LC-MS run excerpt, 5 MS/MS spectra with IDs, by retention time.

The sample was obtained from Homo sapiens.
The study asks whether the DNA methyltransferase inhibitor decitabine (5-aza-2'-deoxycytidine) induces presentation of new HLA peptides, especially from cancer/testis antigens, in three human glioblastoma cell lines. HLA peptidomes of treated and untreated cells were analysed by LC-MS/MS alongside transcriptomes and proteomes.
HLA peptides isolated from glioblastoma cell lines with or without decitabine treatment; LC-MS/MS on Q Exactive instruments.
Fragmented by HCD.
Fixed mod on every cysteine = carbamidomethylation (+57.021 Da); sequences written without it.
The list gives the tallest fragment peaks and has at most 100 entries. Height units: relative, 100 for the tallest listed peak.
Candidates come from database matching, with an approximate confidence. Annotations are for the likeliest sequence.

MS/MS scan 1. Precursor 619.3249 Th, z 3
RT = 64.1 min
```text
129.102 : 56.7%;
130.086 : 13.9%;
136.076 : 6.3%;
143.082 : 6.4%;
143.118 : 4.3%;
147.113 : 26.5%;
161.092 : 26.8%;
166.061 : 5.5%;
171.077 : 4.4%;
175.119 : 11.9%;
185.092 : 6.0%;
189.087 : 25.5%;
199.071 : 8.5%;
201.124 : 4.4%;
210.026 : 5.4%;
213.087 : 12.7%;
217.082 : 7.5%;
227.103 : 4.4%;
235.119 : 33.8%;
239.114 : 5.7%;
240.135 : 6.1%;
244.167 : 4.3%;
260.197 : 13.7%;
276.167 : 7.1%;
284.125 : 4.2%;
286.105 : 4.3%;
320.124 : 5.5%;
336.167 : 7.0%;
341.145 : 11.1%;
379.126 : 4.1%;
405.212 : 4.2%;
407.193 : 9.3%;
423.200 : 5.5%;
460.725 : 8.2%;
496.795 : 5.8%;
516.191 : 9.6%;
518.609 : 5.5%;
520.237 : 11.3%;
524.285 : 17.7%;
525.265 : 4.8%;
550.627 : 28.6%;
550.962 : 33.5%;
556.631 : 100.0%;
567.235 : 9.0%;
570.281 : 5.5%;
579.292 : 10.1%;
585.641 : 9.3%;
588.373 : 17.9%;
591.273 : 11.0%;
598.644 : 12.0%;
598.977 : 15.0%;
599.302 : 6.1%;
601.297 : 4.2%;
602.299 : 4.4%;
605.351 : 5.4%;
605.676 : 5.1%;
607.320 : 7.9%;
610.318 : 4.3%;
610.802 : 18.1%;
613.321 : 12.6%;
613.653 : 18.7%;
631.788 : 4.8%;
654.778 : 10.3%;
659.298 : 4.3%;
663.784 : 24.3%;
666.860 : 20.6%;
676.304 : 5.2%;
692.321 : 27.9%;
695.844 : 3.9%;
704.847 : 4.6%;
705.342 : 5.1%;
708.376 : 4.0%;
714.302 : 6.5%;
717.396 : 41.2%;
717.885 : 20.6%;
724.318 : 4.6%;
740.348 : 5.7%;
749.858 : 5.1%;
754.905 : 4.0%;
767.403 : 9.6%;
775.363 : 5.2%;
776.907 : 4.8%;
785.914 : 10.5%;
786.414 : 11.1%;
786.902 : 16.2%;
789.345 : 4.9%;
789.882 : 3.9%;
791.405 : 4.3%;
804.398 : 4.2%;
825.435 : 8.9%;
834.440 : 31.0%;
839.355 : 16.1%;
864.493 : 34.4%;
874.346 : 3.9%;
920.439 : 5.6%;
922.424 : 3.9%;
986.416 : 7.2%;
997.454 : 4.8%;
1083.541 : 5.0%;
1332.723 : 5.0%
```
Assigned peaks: 147.113 y1 +K; 260.197 y2 +L; 588.373 y6; 864.493 y8 +FE; 496.795 y9++ +K; 1332.723 y12 +PNE; 666.860 y12++; 717.396 y13++ +T; 785.914 y14++ +H; 834.440 y15++ +P; 556.631 y15+++; 585.641 y16+++ +S; 189.087 b2 +TS; 423.200 b4 +PH; 570.281 b10++; 129.102 y1-H2O; 130.086 y1-NH3; 708.376 y13-H2O++; 776.907 y14-H2O++; 825.435 y15-H2O++; 171.077 b2-H2O; 740.348 b14-H2O++; 789.882 b15-H2O++; 161.092 a2; 613.321 parent-H2O+++; 613.653 parent-NH3+++; 336.167 internal PHT; 341.145 internal PNE; 405.212 internal EKF; 676.304 internal PHTPNE; 786.414 y14++ isotope
Proposed peptides:
- TSPHTPNEKFEGATVLK, 0.99
Mass error: +2.8 ppm; Source protein: Prolyl 3-hydroxylase 2 (P3H2, Q8IVL5); Species: Homo sapiens; Residues the ladder does not order: P6-E8, G12-V15

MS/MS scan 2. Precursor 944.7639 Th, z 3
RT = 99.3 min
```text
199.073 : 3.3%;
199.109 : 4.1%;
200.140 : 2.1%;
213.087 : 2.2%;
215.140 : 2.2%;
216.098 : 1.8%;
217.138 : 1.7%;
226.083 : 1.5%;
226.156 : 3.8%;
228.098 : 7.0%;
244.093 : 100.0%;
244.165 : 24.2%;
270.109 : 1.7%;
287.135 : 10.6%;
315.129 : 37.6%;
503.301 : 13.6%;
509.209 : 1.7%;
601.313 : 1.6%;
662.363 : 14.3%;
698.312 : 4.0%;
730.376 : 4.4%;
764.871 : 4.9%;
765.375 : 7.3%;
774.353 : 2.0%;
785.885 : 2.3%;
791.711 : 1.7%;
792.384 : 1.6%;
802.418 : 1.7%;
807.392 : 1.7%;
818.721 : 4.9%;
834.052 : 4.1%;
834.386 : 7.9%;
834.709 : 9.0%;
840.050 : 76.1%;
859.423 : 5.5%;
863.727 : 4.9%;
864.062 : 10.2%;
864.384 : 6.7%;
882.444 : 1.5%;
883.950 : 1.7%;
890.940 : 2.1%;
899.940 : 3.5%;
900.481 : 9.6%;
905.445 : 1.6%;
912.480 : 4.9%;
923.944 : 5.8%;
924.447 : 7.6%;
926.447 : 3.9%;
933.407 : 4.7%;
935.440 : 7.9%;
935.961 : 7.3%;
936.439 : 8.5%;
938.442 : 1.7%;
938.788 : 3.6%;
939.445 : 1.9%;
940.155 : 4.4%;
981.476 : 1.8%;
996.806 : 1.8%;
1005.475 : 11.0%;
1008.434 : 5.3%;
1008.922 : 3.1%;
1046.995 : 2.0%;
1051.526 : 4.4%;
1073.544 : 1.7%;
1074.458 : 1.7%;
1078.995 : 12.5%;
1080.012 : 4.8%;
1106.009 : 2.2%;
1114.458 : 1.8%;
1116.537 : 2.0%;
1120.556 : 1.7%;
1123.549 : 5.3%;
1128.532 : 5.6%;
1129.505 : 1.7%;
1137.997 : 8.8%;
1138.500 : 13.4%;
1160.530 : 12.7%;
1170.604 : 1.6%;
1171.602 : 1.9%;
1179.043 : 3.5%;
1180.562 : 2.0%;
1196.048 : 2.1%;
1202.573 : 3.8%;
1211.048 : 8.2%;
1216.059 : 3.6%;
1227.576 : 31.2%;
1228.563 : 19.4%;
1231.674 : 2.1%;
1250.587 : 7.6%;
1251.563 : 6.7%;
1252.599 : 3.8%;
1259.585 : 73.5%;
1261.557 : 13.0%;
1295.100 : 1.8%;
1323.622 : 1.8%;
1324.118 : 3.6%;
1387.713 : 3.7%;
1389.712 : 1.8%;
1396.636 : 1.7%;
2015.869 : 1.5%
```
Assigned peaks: 244.165 y2 +PK; 503.301 y4 +MK; 792.384 y7 +SSD; 1123.549 y10 +PSF; 785.885 y13++ +QYR; 859.423 y14++ +F; 923.944 y15++ +E; 1005.475 y16++ +Y; 1078.995 y17++ +M[Oxidation]; 1160.530 y18++ +Y; 1211.048 y19++ +T; 1259.585 y20++ +P; 1295.100 y21++ +A; 863.727 y21+++; 1323.622 y22++ +G; 244.093 b3 +DAG; 315.129 b4 +A; 226.156 y2-H2O; 1046.995 y17-CH4SO++; 1128.532 y18-CH4SO++; 1179.043 y19-CH4SO++; 1227.576 y20-CH4SO++; 1250.587 y20-H2O++; 226.083 b3-H2O; 216.098 a3; 287.135 a4; 199.109 internal PT; 509.209 internal PTYM[Oxidation]; 864.062 y21+++ isotope; 924.447 y15++ isotope; 1324.118 y22++ isotope
Proposed peptides:
- DAGAPTYM[Oxidation]YEFQYRPSFSSDMKPK, 0.99
Mass error: +4.5 ppm; Source protein: Liver carboxylesterase 1 (CES1, P23141); Species: Homo sapiens; Residues the ladder does not order: D1-A2, Q12-R14, P15-F17, S18-D20, M21-K22, P23-K24

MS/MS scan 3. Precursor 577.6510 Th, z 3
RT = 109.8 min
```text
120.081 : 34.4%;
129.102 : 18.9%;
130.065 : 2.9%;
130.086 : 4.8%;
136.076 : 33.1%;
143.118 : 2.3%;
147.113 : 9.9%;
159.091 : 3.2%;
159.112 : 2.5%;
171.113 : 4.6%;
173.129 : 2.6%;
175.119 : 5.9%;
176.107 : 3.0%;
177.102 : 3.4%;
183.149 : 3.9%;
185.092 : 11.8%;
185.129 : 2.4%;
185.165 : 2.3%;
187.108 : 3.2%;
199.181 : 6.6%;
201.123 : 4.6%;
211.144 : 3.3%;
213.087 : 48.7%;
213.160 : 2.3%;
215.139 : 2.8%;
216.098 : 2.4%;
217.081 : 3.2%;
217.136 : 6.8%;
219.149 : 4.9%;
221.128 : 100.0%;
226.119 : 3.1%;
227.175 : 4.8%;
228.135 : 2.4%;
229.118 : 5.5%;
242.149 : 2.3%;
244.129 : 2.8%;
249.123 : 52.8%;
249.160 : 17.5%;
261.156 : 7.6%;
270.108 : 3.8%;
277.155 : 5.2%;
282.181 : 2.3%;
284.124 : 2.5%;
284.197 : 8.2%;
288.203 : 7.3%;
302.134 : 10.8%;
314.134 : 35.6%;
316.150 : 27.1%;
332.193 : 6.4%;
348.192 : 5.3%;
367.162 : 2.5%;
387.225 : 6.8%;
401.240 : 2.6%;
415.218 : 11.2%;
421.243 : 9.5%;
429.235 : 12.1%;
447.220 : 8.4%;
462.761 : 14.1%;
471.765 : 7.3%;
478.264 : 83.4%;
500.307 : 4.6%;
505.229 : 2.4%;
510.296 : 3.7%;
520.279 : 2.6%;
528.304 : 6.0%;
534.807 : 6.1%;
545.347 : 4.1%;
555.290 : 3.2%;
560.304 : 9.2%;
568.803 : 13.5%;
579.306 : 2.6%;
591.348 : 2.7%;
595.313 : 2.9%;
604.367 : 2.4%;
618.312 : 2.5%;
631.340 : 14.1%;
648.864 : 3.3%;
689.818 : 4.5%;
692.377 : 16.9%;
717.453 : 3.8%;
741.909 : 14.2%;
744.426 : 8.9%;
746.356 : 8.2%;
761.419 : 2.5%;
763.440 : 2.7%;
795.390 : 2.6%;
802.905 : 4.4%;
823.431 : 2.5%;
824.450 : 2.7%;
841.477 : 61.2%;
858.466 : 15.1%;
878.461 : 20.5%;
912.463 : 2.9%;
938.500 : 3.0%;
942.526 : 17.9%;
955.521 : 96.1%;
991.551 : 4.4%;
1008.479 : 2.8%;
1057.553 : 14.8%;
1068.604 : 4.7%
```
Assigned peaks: 175.119 y1 +R; 288.203 y2 +L; 761.419 y6; 858.466 y7 +P; 955.521 y8 +P; 478.264 y8++; 1068.604 y9 +L; 534.807 y9++; 591.348 y10++ +L; 648.864 y11++ +D; 692.377 y12++ +S; 741.909 y13++ +V; 249.123 b2 +TF; 348.192 b3 +V; 938.500 y8-NH3; 221.128 a2; 159.112 internal VS-CO; 183.149 internal LP-CO; 187.108 internal VS; 199.181 internal LL-CO; 201.123 internal DL-CO; 211.144 internal LP; 217.081 internal TD; 227.175 internal LL; 229.118 internal DL; 244.129 internal DK; 284.124 internal VSD-H2O; 302.134 internal VSD; 314.134 internal PTD; 316.150 internal SDL; 415.218 internal VSDL; 429.235 internal SDLL; 120.081 imm F
Proposed peptides:
- TFVSDLLPPTDKELR, 0.99
Mass error: +3.5 ppm; Source protein: HEAT repeat-containing protein 3 (HEATR3, Q7Z4Q2); Species: Homo sapiens; Residues the ladder does not order: T1-F2, T10-E13

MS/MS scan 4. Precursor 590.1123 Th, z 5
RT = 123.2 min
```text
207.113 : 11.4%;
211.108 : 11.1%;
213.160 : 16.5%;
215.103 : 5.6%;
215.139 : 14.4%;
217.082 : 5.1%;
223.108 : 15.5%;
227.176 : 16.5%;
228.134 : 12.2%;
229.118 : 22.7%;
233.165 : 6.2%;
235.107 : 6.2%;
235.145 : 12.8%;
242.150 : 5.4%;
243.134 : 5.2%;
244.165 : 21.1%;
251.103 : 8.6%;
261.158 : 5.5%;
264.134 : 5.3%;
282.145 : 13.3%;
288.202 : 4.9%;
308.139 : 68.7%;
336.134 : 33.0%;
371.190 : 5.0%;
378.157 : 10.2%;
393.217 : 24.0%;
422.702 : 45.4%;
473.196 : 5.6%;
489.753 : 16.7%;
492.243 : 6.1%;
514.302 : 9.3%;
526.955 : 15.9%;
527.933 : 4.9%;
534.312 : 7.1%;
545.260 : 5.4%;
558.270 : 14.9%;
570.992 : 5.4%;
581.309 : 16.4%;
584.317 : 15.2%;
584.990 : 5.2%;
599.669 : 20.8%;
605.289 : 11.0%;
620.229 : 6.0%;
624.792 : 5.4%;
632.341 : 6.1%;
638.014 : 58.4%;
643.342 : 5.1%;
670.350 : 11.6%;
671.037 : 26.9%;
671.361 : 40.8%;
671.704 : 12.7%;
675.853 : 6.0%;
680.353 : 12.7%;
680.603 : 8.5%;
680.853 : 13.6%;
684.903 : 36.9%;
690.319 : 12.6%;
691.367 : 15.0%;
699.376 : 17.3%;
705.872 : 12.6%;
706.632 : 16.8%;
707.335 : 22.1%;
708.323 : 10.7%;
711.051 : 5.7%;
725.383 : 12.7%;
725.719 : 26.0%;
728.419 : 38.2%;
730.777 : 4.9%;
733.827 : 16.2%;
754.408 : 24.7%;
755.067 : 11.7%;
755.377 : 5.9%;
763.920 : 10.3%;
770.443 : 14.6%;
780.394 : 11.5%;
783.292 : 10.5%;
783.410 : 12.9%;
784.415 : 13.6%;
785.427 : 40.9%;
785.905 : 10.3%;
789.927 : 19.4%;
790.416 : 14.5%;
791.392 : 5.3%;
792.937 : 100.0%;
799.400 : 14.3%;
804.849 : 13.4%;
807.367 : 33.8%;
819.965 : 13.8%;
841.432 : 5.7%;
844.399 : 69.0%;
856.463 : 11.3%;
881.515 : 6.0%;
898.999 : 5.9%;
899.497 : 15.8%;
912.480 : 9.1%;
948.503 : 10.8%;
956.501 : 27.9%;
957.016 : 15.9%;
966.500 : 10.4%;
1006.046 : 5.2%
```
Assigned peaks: 584.317 y5; 799.400 y7 +QS; 912.480 y8 +L; 699.376 y12++; 819.965 y14++ +LK; 898.999 y16++ +SA; 599.669 y16+++; 956.501 y17++ +D; 638.014 y17+++; 1006.046 y18++ +V; 671.037 y18+++; 725.383 y19+++ +Y; 754.408 y20+++ +S; 783.410 y21+++ +S; 229.118 b2 +EV; 211.108 b2-H2O; 725.719 y19+++ isotope
Proposed peptides:
- EVPTTASSYVDSALKPLFQLQSGHKDK, 0.90
Mass error: +4.0 ppm; Source protein: Conserved oligomeric Golgi complex subunit 2 (COG2, Q14746); Species: Homo sapiens; Residues the ladder does not order: E1-V2, P3-A6, S12-A13, L14-K15, P16-Q19, Q21-S22, G23-K27

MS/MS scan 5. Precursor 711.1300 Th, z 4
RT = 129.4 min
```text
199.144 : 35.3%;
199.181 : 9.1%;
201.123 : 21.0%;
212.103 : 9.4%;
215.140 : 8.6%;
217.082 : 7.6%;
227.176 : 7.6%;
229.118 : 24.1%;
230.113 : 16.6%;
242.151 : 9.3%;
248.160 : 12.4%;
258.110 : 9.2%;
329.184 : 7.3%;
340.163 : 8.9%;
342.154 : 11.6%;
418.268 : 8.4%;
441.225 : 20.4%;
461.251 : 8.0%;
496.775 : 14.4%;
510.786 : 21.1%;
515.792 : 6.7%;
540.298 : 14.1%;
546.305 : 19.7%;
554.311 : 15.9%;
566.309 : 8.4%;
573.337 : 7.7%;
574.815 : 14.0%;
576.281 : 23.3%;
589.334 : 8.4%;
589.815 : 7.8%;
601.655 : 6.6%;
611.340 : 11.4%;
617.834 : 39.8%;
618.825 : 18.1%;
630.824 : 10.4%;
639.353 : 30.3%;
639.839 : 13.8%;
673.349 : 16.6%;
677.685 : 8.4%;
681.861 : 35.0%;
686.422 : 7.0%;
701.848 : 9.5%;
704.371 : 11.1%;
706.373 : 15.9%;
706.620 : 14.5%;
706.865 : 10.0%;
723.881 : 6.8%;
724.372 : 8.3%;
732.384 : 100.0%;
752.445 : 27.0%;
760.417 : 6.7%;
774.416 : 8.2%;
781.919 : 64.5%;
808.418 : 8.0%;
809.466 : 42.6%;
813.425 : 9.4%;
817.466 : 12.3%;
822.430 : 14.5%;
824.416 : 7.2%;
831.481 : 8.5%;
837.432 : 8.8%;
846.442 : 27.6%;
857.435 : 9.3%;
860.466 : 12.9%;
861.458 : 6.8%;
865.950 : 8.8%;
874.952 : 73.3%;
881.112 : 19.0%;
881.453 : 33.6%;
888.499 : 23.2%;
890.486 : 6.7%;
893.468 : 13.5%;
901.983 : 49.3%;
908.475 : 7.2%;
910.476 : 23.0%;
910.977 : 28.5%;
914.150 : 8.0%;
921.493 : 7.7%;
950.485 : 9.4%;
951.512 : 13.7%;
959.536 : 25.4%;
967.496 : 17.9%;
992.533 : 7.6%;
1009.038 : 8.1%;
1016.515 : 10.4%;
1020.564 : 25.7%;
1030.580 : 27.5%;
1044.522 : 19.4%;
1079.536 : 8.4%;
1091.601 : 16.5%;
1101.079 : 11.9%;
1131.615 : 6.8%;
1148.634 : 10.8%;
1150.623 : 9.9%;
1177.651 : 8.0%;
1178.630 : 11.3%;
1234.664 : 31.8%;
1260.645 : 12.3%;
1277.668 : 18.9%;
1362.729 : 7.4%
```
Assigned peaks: 248.160 y2 +TK; 418.268 y4 +GL; 199.144 b2 +VV; 540.298 b5 +GFH; 752.445 b7 +VL; 809.466 b8 +G; 1020.564 b10 +PN; 510.786 b10++; 1091.601 b11 +A; 546.305 b11++; 1148.634 b12 +G; 574.815 b12++; 1277.668 b13 +E; 201.123 y4-NH3++; 774.416 y15-NH3++; 1362.729 y27-H2O++; 566.309 b12-NH3++; 1260.645 b13-NH3; 630.824 b13-NH3++; 967.496 b20-H2O++; 258.110 internal AGE; 329.184 internal VTQ; 340.163 internal GPNA; 342.154 internal GFH; 441.225 internal VGFH
Proposed peptides:
- VVGFHVLGPNAGEVTQGFAAALKCGLTK, 0.90
Mass error: -3.5 ppm; Source protein: Thioredoxin reductase 1, cytoplasmic (TXNRD1, Q16881); Species: Homo sapiens; Residues the ladder does not order: G3-H5, V6-L7, P9-N10, V14-C24, G25-L26, T27-K28